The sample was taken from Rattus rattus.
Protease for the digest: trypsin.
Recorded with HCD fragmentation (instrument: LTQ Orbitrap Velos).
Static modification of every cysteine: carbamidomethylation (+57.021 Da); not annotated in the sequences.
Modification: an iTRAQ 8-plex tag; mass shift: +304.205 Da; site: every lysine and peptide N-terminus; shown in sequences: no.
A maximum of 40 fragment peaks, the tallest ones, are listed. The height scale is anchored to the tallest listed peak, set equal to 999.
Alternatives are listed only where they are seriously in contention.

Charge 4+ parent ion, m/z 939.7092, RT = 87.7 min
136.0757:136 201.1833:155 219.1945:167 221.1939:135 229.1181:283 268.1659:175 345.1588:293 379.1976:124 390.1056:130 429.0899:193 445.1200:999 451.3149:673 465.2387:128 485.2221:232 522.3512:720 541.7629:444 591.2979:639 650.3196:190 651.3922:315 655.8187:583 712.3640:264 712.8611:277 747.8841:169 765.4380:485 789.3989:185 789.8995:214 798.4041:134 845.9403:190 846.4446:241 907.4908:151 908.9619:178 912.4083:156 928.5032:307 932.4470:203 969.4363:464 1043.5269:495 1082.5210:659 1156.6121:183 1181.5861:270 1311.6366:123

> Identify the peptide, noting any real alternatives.
CGQFDGLVELATICALCNDSALDYNEAK
Match confidence: 99%

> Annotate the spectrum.
451.31 (y1 +K), 522.35 (y2 +A), 651.39 (y3 +E), 765.44 (y4 +N), 928.50 (y5 +Y), 1043.53 (y6 +D), 1156.61 (y7 +L), 465.24 (b1 +C), 650.32 (b3 +GQ), 912.41 (b5 +FD), 969.44 (b6 +G), 1082.52 (b7 +L), 1181.59 (b8 +V), 229.12 (int VE), 345.16 (int ICA), 390.11 (int CND), 136.08 (Imm-Y)

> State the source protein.
Sarcoplasmic/endoplasmic reticulum calcium ATPase 3 (Atp2a3, P18596, Rattus norvegicus), residues 404 to 431.

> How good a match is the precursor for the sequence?
The calculated m/z comes out at 939.7098, for an error of -0.7 ppm.